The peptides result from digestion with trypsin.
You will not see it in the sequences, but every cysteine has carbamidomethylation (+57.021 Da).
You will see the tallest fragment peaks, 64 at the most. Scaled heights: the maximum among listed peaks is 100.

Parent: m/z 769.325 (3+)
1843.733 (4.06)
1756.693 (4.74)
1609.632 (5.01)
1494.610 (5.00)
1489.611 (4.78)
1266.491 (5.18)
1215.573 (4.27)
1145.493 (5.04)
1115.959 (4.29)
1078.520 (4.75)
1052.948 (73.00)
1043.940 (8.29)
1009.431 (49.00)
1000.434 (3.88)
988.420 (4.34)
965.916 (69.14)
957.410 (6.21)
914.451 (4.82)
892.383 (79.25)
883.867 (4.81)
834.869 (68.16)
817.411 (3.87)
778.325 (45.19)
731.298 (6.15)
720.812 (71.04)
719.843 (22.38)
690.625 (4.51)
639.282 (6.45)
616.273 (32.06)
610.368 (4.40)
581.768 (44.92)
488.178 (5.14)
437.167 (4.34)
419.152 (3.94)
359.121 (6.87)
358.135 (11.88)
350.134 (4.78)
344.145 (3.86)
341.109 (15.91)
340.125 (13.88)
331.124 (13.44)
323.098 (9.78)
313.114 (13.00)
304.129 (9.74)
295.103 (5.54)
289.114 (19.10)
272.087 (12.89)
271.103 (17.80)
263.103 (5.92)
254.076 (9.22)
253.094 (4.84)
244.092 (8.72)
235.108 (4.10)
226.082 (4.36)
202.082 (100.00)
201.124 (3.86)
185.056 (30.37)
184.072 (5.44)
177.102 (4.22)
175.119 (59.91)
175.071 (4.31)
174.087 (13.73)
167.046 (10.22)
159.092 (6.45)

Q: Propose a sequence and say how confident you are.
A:
* SNSSFDLDYDFQRDYYDR (confident)

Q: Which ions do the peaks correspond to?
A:
174.087: a2
175.071: int. SS
175.119: y1
184.072: b2-H2O
185.056: b2-NH3
202.082: b2
235.108: int. SF
263.103: int. FD
271.103: b3-H2O
272.087: b3-NH3
289.114: b3
344.145: int. DLD
350.134: int. SFD
358.135: b4-H2O
359.121: b4-NH3
437.167: int. SSFD
581.768: y8(2+)
616.273: y4
639.282: y9(2+)
720.812: y10(2+)
731.298: y5
778.325: y11(2+)
834.869: y12(2+)
883.867: y13-NH3(2+)
892.383: y13(2+)
957.410: y14-NH3(2+)
965.916: y14(2+)
1000.434: y15-H2O(2+)
1009.431: y15(2+)
1043.940: y16-H2O(2+)
1052.948: y16(2+)
1145.493: y8-NH3